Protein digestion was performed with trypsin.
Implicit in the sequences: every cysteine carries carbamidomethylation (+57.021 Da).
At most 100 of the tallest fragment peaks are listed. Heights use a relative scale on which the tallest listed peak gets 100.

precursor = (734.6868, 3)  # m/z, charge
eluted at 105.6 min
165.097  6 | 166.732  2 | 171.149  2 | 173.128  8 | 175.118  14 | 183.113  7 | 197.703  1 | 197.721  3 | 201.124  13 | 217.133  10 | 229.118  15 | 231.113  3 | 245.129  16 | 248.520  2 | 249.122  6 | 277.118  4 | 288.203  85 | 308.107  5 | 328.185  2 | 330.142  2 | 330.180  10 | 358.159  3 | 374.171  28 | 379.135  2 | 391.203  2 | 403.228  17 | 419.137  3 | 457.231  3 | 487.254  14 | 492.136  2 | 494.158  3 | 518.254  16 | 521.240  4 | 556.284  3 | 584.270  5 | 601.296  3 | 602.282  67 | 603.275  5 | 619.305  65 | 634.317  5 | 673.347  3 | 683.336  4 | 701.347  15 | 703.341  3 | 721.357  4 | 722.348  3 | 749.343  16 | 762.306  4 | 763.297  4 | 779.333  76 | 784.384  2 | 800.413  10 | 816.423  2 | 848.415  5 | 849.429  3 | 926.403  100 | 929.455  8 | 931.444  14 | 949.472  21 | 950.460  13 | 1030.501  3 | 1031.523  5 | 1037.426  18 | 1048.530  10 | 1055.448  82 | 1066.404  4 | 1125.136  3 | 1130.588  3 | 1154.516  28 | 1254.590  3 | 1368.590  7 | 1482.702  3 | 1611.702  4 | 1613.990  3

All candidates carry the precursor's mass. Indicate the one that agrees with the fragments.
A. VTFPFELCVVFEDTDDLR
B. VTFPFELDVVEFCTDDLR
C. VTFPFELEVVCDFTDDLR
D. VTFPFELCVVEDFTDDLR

Answer: B, VTFPFELDVVEFCTDDLR. Counting the matched b and y ions gives 8 for A, 14 for B, 8 for C and 8 for D.

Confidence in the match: very strong
Explained peaks: 173.128 a2, 175.118 y1, 183.113 b2-H2O, 201.124 b2, 217.133 int(FP-CO), 229.118 int(LD), 231.113 int(TF-H2O), 245.129 int(FP), 249.122 int(TF), 277.118 int(FE), 288.203 y2, 308.107 int(FC), 328.185 int(LDV), 330.180 b3-H2O, 358.159 int(ELD), 374.171 int(PFE), 403.228 y3, 457.231 int(ELDV), 487.254 int(PFEL), 492.136 int(CTDD), 518.254 y4, 521.240 int(FPFE), 601.296 y5-H2O, 602.282 y5-NH3, 619.305 y5, 701.347 int(PFELDV), 703.341 b6-H2O, 721.357 b6, 762.306 y6-NH3, 779.333 y6, 816.423 b7-H2O, 926.403 y7, 931.444 b8-H2O, 949.472 b8, 1037.426 y8-H2O, 1048.530 b9, 1055.448 y8, 1154.516 y9, 1368.590 y11